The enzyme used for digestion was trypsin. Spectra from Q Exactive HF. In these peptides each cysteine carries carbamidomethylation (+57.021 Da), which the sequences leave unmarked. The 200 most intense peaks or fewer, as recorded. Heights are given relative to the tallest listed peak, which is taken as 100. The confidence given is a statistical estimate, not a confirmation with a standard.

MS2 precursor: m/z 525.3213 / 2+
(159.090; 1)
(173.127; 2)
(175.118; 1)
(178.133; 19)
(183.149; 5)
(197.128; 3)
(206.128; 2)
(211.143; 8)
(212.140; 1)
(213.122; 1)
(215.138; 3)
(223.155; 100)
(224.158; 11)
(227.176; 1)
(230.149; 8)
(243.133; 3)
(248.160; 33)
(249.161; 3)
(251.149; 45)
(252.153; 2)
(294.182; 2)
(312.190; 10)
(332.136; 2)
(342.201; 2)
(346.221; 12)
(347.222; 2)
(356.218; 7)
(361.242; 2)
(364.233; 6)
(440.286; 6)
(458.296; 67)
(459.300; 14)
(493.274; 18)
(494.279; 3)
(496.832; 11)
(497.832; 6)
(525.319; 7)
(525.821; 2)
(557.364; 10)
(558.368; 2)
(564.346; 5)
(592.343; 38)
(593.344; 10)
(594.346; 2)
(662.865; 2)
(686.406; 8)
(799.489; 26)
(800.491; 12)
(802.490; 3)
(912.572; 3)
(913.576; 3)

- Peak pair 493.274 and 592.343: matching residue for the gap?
  Taking the difference yields 99.069, in agreement with valine (V), residue mass 99.068.

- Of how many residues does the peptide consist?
  Residue count: 9.

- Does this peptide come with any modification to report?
  No, none to report.

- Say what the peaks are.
  183.149 [PL-CO internal], 197.128 [VP internal], 211.143 [PL internal], 215.138 [LT internal], 223.155 [a2], 224.158 [a2 13C], 227.176 [II internal], 230.149 [y2-H2O], 243.133 [IE internal], 248.160 [y2], 249.161 [y2 13C], 251.149 [b2], 252.153 [b2 13C], 294.182 [PLT-H2O internal], 312.190 [PLT internal], 342.201 [IEV internal], 346.221 [b3-H2O], 347.222 [b3-H2O 13C], 356.218 [IIE internal], 361.242 [y3], 364.233 [b3], 440.286 [y4-H2O], 458.296 [y4], 459.300 [y4 13C], 493.274 [b4], 494.279 [b4 13C], 525.319 [prec++], 525.821 [prec++ 13C], 557.364 [y5], 558.368 [y5 13C], 564.346 [a5], 592.343 [b5], 593.344 [b5 13C], 594.346 [b5 13C2], 686.406 [y6], 799.489 [y7], 800.491 [y7 13C], 912.572 [y8], 913.576 [y8 13C]

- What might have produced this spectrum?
  HIIEVPLTK [near certain]

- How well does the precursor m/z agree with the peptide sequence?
  Since the calculated m/z is 525.3213, the error works out to 0.0 ppm.

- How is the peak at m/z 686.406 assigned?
  Ion y6 is the peak at m/z 686.406: the last 6 residues (EVPLTK), charge 1+.